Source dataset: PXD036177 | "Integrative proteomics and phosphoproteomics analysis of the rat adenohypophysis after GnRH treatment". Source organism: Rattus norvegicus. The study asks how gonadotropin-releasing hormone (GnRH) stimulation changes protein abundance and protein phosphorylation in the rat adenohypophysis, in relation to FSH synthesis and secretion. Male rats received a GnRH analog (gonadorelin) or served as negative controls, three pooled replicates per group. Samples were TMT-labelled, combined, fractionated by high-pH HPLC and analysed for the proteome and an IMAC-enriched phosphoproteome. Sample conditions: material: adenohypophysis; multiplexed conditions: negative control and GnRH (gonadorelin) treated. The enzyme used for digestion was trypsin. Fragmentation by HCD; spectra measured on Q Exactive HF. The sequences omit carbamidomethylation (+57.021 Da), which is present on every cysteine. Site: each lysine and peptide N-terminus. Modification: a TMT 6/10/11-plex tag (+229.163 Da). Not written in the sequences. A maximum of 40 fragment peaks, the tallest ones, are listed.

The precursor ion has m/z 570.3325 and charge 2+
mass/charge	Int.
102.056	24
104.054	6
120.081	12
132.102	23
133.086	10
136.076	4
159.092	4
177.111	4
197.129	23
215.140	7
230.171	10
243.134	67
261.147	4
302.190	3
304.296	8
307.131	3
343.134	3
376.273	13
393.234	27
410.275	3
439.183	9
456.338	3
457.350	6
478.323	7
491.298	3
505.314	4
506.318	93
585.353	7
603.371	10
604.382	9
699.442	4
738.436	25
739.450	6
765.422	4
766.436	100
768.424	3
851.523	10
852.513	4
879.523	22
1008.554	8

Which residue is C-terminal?
L/I (leucine or isoleucine).

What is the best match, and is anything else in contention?
YLPYLEL (confident)

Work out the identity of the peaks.
mz,ion
102.056,Imm-E
132.102,y1+
136.076,Imm-Y
230.171,cleaved tag
243.134,y2-H2O+
261.147,y2+
393.234,b1+
478.323,a2+
506.318,b2+
603.371,b3+
738.436,a4+
766.436,b4+
851.523,a5+
879.523,b5+
1008.554,b6+

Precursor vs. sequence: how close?
Using the theoretical m/z of 570.3311, one obtains an error of +2.4 ppm.